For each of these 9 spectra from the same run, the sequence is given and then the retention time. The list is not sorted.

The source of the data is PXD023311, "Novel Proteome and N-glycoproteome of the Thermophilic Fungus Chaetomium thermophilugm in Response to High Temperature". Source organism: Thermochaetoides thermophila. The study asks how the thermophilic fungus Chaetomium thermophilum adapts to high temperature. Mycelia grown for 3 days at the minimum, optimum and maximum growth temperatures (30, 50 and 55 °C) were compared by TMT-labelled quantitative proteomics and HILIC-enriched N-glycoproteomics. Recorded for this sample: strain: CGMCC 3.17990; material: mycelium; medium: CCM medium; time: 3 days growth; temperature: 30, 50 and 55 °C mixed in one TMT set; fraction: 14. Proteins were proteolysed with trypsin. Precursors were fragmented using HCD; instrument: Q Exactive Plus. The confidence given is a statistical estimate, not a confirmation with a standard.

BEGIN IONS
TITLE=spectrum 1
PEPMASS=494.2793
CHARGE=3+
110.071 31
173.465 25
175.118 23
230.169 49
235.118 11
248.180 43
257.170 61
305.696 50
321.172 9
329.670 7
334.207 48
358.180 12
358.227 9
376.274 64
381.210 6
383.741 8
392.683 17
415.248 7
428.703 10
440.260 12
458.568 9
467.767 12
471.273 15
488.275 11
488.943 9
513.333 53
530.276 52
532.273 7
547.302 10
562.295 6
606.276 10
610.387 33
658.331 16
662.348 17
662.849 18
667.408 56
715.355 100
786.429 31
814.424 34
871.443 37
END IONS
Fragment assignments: 715.36 (b(5)); 376.27 (y(1)); 257.17 (y(2) 2+); 667.41 (y(4)); 513.33 (y(2)); 530.28 (b(3)); 305.70 (y(3) 2+); 230.17 (cleaved tag); 334.21 (y(4) 2+); 871.44 (b(7)); 814.42 (b(6)); 610.39 (y(3)); 110.07 (Imm-H); 786.43 (a(6)); 658.33 (b(4)); 467.77 (y(7)-NH3 2+); 488.28 (prec-H2O 3+); 235.12 (internal PH); 358.23 (b(1)); 383.74 (y(5) 2+); 415.25 (b(2))
Plausible peptides: {"(+229.16)-QGN(+0.98)QGVGPHK(+229.16)": "very high"}
Eluted at 8.0 min

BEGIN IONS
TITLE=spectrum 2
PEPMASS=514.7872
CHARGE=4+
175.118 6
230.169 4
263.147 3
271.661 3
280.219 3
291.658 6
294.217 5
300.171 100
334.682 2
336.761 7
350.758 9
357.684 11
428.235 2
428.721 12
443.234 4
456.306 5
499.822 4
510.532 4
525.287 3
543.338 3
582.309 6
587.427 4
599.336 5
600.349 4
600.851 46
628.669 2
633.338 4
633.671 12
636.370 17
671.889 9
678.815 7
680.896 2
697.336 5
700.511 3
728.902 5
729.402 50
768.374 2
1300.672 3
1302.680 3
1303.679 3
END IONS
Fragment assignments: 300.17 (y(5) 2+); 729.40 (b(10) 2+); 600.85 (b(7) 2+); 636.37 (b(8) 2+); 428.72 (y(8) 2+); 357.68 (y(6) 2+); 671.89 (b(9) 2+); 350.76 (b(2) 2+); 678.82 (y(13) 2+); 291.66 (y(5)-NH3 2+); 175.12 (y(1)); 582.31 (y(5)-NH3); 456.31 (b(4) 2+); 599.34 (y(5)); 697.34 (y(6)-NH3); 294.22 (b(1) 2+); 230.17 (cleaved tag); 499.82 (b(5) 2+); 510.53 (prec-NH3 4+); 587.43 (b(1)); 543.34 (b(6) 2+); 263.15 (y(4)-NH3 2+); 525.29 (y(4)-NH3); 700.51 (b(2)); 271.66 (y(4) 2+); 428.24 (y(3)-NH3); 768.37 (y(7)-NH3)
Plausible peptides: {"(+229.16)-K(+229.16)LPNSSDAAN(+0.98)GPNRR": "very high"}
Eluted at 8.4 min

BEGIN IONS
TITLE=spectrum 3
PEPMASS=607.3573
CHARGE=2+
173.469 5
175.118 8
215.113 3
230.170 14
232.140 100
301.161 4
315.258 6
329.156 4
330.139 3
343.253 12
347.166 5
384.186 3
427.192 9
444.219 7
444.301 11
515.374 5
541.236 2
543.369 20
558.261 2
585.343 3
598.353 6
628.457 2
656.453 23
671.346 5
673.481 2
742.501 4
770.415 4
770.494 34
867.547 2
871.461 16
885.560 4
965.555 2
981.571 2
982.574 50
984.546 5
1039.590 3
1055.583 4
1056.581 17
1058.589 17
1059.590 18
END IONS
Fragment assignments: 232.14 (y(2)); 982.57 (b(7)); 770.49 (b(5)); 656.45 (b(4)); 543.37 (b(3)); 871.46 (y(8)); 230.17 (cleaved tag); 343.25 (b(1)); 444.30 (b(2)); 427.19 (y(4)-NH3); 175.12 (y(1)); 444.22 (y(4)); 315.26 (a(1)); 598.35 (prec-H2O 2+); 671.35 (y(6)); 347.17 (y(3)); 515.37 (a(3)); 742.50 (a(5)); 770.42 (y(7)); 329.16 (y(3)-H2O); 1039.59 (b(8)); 330.14 (y(3)-NH3); 215.11 (y(2)-NH3); 628.46 (a(4)); 541.24 (y(5)-NH3); 867.55 (b(6)); 558.26 (y(5)); 965.56 (b(7)-NH3)
Plausible peptides: {"(+229.16)-LTVLNPN(+0.98)GR": "very high"}
Eluted at 19.8 min

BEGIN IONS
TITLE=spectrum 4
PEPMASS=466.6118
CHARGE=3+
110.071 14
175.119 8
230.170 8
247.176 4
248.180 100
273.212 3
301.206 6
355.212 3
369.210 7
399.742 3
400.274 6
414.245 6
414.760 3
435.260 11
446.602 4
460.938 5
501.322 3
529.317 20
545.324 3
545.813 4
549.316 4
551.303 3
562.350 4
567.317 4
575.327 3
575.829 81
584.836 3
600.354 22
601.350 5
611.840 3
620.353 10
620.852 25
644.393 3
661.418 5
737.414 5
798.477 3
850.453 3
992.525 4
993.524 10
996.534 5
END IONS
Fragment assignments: 600.35 (b(4)); 110.07 (Imm-H); 369.21 (b(5) 2+); 301.21 (b(1)); 460.94 (prec-NH3 3+); 661.42 (y(3)); 737.41 (b(5)); 562.35 (y(2)); 549.32 (y(7) 2+); 399.74 (y(4) 2+); 644.39 (y(3)-NH3); 545.32 (y(2)-NH3); 798.48 (y(4)); 273.21 (a(1))
Plausible peptides: {"(+229.16)-AADLHVE(+57.02)K(+229.16)": "high"}
Eluted at 7.6 min

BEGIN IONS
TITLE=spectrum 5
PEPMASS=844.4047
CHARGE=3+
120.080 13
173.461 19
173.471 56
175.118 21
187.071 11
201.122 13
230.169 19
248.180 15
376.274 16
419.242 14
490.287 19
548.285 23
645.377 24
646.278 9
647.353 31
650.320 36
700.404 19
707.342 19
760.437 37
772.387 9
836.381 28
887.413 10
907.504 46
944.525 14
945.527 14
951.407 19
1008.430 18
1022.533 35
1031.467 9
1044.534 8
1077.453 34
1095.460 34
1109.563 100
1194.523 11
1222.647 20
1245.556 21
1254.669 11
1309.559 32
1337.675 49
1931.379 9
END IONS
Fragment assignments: 1109.56 (y(9)); 1337.68 (y(11)); 907.50 (y(7)); 760.44 (y(6)); 650.32 (b(3)); 1022.53 (y(8)); 1095.46 (b(8)); 1077.45 (b(8)-H2O); 1309.56 (b(10)); 647.35 (y(5)); 836.38 (b(5)); 548.29 (y(4)); 175.12 (y(1)); 1245.56 (b(10)-CH4SO); 1222.65 (y(10)); 951.41 (b(6)); 490.29 (b(2)); 230.17 (cleaved tag); 707.34 (b(4)); 1008.43 (b(7)); 419.24 (y(3)); 201.12 (internal IS); 120.08 (Imm-F); 187.07 (internal GE); 1194.52 (b(9)); 887.41 (b(6)-CH4SO); 772.39 (b(5)-CH4SO); 1031.47 (b(8)-CH4SO)
Plausible peptides: {"(+229.16)-M(+15.99)LC(+57.02)GEN(+0.98)GSVDISDFLVEMIR": "very high"}
Eluted at 36.7 min

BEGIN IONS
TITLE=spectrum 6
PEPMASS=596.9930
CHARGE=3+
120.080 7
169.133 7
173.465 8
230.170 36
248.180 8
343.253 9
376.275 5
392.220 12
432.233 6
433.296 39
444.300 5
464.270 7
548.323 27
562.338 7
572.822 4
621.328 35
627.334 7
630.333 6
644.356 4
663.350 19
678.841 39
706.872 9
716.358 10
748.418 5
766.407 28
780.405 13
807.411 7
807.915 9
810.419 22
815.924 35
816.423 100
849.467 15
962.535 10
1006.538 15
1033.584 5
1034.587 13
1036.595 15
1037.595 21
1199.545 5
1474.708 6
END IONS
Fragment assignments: 678.84 (b(9) 2+); 433.30 (y(2)); 230.17 (cleaved tag); 621.33 (b(8) 2+); 766.41 (b(4)-NH3); 548.32 (y(3)); 810.42 (y(5)); 663.35 (y(4)); 1006.54 (y(7)); 392.22 (b(4) 2+); 962.54 (b(6)-NH3); 706.87 (y(10) 2+); 464.27 (b(2)); 120.08 (Imm-F); 627.33 (b(3)); 432.23 (b(5)-NH3 2+); 376.28 (y(1)); 572.82 (y(8)-H2O 2+)
Plausible peptides: {"(+229.16)-FSYRPVFDN(+0.98)GK(+229.16)": "very high"}
Eluted at 22.4 min

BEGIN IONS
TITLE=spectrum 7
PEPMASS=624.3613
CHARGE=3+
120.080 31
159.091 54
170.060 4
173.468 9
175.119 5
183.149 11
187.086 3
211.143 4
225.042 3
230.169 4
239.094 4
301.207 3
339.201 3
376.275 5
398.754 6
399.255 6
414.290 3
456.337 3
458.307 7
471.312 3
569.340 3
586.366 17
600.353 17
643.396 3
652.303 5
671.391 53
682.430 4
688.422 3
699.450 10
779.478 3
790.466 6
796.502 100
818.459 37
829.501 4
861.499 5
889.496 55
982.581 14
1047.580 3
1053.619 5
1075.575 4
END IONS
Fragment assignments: 796.50 (y(7)); 889.50 (b(7)); 159.09 (Imm-W); 671.39 (b(5)); 818.46 (b(6)); 120.08 (Imm-F); 600.35 (b(4)); 586.37 (y(5)); 982.58 (y(8)); 183.15 (internal PI-CO); 699.45 (y(6)); 458.31 (y(4)); 790.47 (a(6)); 399.26 (y(7) 2+ iso1); 398.75 (y(7) 2+); 1053.62 (y(9)); 861.50 (a(7)); 175.12 (y(1)); 211.14 (internal PI); 230.17 (cleaved tag); 1075.58 (b(8)); 779.48 (y(7)-NH3); 339.20 (internal PIQ); 414.29 (b(2)); 471.31 (b(3)); 569.34 (y(5)-NH3); 301.21 (b(1)); 1047.58 (a(8)); 643.40 (a(5))
Plausible peptides: {"(+229.16)-ALGEAFAWPIQGLIR": "very high"}
Eluted at 35.2 min

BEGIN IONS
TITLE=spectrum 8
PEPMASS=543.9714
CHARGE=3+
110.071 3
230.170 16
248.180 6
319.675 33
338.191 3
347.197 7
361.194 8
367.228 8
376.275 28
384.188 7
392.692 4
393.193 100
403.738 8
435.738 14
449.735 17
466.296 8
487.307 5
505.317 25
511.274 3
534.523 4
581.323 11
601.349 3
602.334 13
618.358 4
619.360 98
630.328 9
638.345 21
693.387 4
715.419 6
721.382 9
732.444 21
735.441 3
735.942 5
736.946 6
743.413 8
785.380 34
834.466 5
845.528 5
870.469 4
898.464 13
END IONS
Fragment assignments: 393.19 (b(5) 2+); 619.36 (y(3)); 785.38 (b(5)); 319.68 (b(4) 2+); 376.28 (y(1)); 505.32 (y(2)); 732.44 (y(4)); 638.35 (b(4)); 449.74 (b(6) 2+); 230.17 (cleaved tag); 898.46 (b(6)); 602.33 (y(3)-NH3); 581.32 (b(3)); 721.38 (b(5)-CH4SO); 367.23 (b(1)); 466.30 (b(2)); 384.19 (b(5)-H2O 2+); 715.42 (y(4)-NH3); 834.47 (b(6)-CH4SO); 845.53 (y(5)); 487.31 (y(2)-H2O); 870.47 (a(6)); 110.07 (Imm-H); 601.35 (y(3)-H2O)
Plausible peptides: {"(+229.16)-HVN(+0.98)GM(+15.99)LLNEK(+229.16)": "very high"}
Eluted at 15.3 min

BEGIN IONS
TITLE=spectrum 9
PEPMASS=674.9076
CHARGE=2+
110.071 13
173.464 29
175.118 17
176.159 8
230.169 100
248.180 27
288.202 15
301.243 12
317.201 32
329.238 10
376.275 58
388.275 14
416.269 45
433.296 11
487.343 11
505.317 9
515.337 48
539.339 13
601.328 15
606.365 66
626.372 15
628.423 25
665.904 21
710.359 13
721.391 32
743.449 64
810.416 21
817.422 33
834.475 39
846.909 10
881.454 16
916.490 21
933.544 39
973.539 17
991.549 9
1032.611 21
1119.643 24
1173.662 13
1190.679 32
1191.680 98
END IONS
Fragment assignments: 230.17 (cleaved tag); 606.37 (y(3)); 743.45 (b(5)); 376.28 (y(1)); 515.34 (b(3)); 416.27 (b(2)); 834.48 (y(5)); 933.54 (y(6)); 317.20 (b(1)); 721.39 (y(4)); 628.42 (b(4)); 1032.61 (y(7)); 665.90 (prec-H2O 2+); 973.54 (b(7)); 388.28 (a(2)); 487.34 (a(3)); 505.32 (y(2))
Plausible peptides: {"(+229.16)-SVVLDTEK(+229.16)": "very high"}
Eluted at 17.7 min